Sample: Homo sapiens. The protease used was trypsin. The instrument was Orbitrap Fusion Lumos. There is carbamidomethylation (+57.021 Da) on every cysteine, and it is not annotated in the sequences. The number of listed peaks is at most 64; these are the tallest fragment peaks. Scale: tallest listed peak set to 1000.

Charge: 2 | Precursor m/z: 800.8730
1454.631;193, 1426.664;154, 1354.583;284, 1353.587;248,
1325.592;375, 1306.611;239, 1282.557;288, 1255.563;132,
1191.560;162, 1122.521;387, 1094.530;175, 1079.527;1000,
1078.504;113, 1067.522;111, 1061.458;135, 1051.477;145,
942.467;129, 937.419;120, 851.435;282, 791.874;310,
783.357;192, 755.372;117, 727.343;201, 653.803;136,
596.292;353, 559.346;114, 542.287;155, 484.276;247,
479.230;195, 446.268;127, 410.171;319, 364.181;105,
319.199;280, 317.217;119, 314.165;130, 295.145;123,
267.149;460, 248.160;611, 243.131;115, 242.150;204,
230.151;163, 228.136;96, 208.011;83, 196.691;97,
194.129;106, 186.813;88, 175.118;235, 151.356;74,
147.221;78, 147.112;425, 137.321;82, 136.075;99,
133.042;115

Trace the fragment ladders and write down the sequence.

A precursor at m/z 800.8730 with charge 2+ means a neutral mass of 1599.731 Da.

y ladder as read from the C-terminus, with water plus a proton (19.018) as the base:
y1 147.112: +128.094 = K
y2 248.160: +101.048 = T
y3 319.199: +71.039 = A
y4 479.230: +160.031 = C(+57.02)
y ion 1078.504: +599.274 = a gap, not read here
y ion 1306.611: +228.107 = tentatively D + L/I, or E + V, or M + P, order unknown
Final y -> MH+: 294.13 = perhaps F + F

b ions in order from the N-terminus, measured from a proton (1.007):
b2 295.145: +294.138 = perhaps F + F
b3 410.171: +115.026 = D
b ion 1051.477: +641.306 = a gap, not read here
b ion 1122.521: +71.044 = A
b ion 1282.557: +160.036 = C(+57.02)
b ion 1353.587: +71.030 = A
b ion 1454.631: +101.044 = T
Delta (MH+ - H2O - last b): 128.10 = K

From b 410.171, y 1078.504 and the neutral mass: 113.07 = L/I
From b 1051.477, y 1078.504 and the neutral mass: 528.23 = a gap, not read here

Putting the steps together: [294.138]DL[528.23]ACATK. This is not a full sequence. Leu and Ile weigh the same, so both are written L.

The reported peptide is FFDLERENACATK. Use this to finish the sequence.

- FF: calculated 294.137, observed 294.138
- EREN: calculated 528.229, observed 528.23
Calculated mass 1599.735 Da; observed 1599.731 Da.

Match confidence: 0.99
Fragment assignments: 147.112 (y1 +K), 248.160 (y2 +T), 319.199 (y3 +A), 479.230 (y4 +C), 1078.504 (y9), 1191.560 (y10 +L), 596.292 (y10(2+)), 1306.611 (y11 +D), 653.803 (y11(2+)), 727.343 (y12(2+) +F), 295.145 (b2 +FF), 410.171 (b3 +D), 1051.477 (b8), 1122.521 (b9 +A), 1282.557 (b10 +C), 1353.587 (b11 +A), 1454.631 (b12 +T), 230.151 (y2-H2O), 1061.458 (y9-NH3), 267.149 (a2), 1094.530 (a9), 1325.592 (a11), 791.874 (p-H2O(2+)), 133.042 (imm C(cam)), 1354.583 (b11 isotope)